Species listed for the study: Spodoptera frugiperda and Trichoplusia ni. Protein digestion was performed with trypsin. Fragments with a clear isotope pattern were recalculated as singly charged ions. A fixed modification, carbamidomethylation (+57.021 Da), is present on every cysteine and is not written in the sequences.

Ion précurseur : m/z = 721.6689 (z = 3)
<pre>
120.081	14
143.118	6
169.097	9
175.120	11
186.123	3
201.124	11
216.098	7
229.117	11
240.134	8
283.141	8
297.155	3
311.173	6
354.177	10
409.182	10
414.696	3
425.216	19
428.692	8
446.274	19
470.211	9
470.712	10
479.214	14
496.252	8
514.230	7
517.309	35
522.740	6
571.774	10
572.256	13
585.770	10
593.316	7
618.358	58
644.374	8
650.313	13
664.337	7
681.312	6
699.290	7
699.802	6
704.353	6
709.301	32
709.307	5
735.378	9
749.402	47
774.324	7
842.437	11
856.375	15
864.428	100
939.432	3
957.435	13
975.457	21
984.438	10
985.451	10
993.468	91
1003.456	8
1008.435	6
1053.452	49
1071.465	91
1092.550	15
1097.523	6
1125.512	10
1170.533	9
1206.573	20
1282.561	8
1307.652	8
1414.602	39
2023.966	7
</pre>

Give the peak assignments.
175.120 -> y1, 446.274 -> y4, 517.309 -> y5, 618.358 -> y6, 749.402 -> y7, 864.428 -> y8, 993.468 -> y9, 1092.550 -> y10, 1206.573 -> y11, 409.182 -> b4, 709.307 -> b6, 856.375 -> b7, 428.692 -> b7++, 957.435 -> b8, 479.214 -> b8++, 1071.465 -> b9, 1170.533 -> b10, 585.770 -> b10++, 1414.602 -> b12, 975.457 -> y9-H2O, 470.211 -> b8-H2O++, 1053.452 -> b9-H2O, 1282.561 -> b11-NH3, 699.290 -> b12-NH3++, 681.312 -> a6, 201.124 -> int(SI), 216.098 -> int(TN), 229.117 -> int(VE), 120.081 -> immonium F, 470.712 -> b8-H2O++ 13C

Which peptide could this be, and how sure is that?
N[Deamidated]GVHYHFTNVEDMTASIAR [95%]